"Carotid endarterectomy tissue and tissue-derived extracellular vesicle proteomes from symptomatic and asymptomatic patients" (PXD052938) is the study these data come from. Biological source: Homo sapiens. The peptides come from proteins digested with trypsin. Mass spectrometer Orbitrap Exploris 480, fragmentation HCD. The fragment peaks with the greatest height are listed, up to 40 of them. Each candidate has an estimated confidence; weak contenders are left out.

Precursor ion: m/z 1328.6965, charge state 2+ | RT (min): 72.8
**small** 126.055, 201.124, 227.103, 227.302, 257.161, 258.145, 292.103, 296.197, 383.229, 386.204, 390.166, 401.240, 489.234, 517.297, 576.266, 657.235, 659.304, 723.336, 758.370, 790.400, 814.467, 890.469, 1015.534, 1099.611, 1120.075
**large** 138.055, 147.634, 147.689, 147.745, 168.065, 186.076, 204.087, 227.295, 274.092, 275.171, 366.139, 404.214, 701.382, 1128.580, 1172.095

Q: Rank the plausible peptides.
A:
1. ISLSPEYVFSVSTFRELPSLEQK - 99%

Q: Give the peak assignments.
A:
b2: 201.124
y2-H2O: 257.161
y2-NH3: 258.145
y2: 275.171
b3-H2O: 296.197
b4-H2O: 383.229
y3-H2O: 386.204
int PEY: 390.166
b4: 401.240
y3: 404.214
int PEYV: 489.234
y4: 517.297
y6: 701.382
int PEYVFS: 723.336
b7: 790.400
y7: 814.467
y17^2: 1015.534
y9: 1099.611
y19-NH3^2: 1120.075
y19^2: 1128.580
y20^2: 1172.095

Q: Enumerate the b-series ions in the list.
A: b2, b4 and b7.